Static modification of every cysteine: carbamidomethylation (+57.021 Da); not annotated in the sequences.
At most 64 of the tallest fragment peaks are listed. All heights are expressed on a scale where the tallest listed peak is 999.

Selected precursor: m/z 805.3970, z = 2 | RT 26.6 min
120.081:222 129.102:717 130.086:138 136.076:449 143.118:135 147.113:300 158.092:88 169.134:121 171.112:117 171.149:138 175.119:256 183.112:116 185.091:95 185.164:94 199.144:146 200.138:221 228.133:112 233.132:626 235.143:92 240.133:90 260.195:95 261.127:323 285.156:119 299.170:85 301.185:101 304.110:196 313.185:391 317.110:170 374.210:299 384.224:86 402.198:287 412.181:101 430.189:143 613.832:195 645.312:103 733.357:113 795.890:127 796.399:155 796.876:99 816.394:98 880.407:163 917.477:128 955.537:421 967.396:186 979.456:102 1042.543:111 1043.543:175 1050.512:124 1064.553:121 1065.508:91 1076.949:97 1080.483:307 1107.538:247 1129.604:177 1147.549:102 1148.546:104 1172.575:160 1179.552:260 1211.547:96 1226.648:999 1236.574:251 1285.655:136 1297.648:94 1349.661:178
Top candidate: M(ox)IIEGAVM(ox)TGDEAIK
Estimated probability: 99%
Mods: oxidation on M1 and oxidation on M8; Calculated mass: 1608.7739 Da; Precursor error: +3.4 ppm; Explained intensity: 32%; Bond coverage: 7 of 14; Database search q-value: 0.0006; Protein match: Sortilin-related receptor (PMEA_00004050, A0AAU9WHT0); Order taken from the database: M1-I2, A6-V7, M8-A13
What each peak is:
y1	147.11
y2	260.20
y8	880.41
y10	1050.51
y11	1107.54
y12	1236.57
y13	1349.66
b2	261.13
b3	374.21
y1-H2O	129.10
y1-NH3	130.09
y12-CH4SO	1172.58
y13-CH4SO	1285.66
a2	233.13
prec-NH3²⁺	796.88
int GAV	228.13

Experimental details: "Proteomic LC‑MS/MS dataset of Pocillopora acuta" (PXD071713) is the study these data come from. Source organism: Pocillopora acuta. Recorded for this sample: material: whole larvae (pool of 10); time: stage 4 settler. Enzyme: trypsin. These are HCD spectra acquired on Q Exactive HF.